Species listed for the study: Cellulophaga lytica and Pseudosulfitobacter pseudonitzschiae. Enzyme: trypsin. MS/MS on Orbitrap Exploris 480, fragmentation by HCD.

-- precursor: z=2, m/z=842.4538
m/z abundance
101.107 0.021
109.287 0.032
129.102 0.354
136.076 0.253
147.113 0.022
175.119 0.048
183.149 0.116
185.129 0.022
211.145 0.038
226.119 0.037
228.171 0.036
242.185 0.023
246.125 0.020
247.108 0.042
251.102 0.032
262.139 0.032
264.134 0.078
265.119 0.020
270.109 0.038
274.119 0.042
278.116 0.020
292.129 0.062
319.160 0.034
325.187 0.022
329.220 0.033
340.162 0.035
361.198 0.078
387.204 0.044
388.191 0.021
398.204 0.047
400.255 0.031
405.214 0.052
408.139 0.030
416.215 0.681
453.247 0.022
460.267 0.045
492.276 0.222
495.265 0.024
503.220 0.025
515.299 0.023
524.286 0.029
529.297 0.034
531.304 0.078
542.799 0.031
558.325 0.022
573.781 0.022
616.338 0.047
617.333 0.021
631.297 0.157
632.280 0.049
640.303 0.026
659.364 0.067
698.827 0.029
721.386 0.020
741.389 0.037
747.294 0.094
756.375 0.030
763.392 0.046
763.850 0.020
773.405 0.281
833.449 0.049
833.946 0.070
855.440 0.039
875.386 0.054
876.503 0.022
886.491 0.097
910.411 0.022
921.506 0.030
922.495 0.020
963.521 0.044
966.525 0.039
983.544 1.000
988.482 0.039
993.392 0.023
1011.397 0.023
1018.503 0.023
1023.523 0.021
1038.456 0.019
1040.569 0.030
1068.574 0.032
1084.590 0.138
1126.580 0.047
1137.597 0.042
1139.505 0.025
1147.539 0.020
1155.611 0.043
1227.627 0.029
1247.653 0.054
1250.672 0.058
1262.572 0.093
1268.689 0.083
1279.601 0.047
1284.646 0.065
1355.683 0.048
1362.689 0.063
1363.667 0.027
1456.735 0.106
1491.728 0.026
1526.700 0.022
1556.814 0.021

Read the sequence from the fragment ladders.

The neutral mass calculated from the precursor m/z 842.4538 and charge 2+ is 1682.893 Da.

In the y series, reading runs from the C-terminus and begins at water plus a proton (19.018):
y1 147.113: +128.095 = K
y2 262.139: +115.026 = D
y3 319.160: +57.021 = G
y4 416.215: +97.055 = P
y5 529.297: +113.082 = L/I
y6 616.338: +87.041 = S
y7 763.392: +147.054 = F
y9 963.521: +200.129 = a gap that could be L/I + S, or T + V
y10 1126.580: +163.059 = Y
y11 1227.627: +101.047 = T
y12 1284.646: +57.019 = G
y13 1355.683: +71.037 = A
y14 1456.735: +101.052 = T
Spacing between the final y ion and MH+: 227.17 = a gap that could be K + V

b series, read from the N-terminus, beginning at a proton (1.007):
b2 228.171: +227.164 = a gap that could be K + V
b3 329.220: +101.049 = T
b4 400.255: +71.035 = A
b6 558.325: +158.070 = a gap that could be A + S, or G + T
b7 721.386: +163.061 = Y
b9 921.506: +200.120 = a gap that could be L/I + S, or T + V
b10 1068.574: +147.068 = F
b11 1155.611: +87.037 = S
b12 1268.689: +113.078 = L/I

The steps fix [227.164 Da]TAGTY[200.120 Da]FSLPGDK, where a mass stands for residues that they leave open. Leu and Ile weigh the same, so both are written L.

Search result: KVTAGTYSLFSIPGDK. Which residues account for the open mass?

227.164 Da is KV, whose residues add up to 227.163.
200.120 Da is SL, whose residues add up to 200.116.
The peptide's calculated mass is 1682.888 Da.

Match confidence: very strong, 99%
Peak annotations:
- y1+, 147.113
- y2+, 262.139
- y3+, 319.160
- y4+, 416.215
- y5+, 529.297
- y6+, 616.338
- y7+, 763.392
- y9+, 963.521
- y10+, 1126.580
- y11+, 1227.627
- y12+, 1284.646
- y13+, 1355.683
- y14+, 1456.735
- b2+, 228.171
- b3+, 329.220
- b4+, 400.255
- b6+, 558.325
- b7+, 721.386
- b9+, 921.506
- b10+, 1068.574
- b11+, 1155.611
- b12+, 1268.689
- y1-H2O+, 129.102
- y4-H2O+, 398.204
- b2-NH3+, 211.145
- b11-H2O+, 1137.597
- b12-H2O+, 1250.672
- a1+, 101.107
- p-H2O++, 833.449
- p-NH3++, 833.946
- internal PGD, 270.109
- Y immonium, 136.076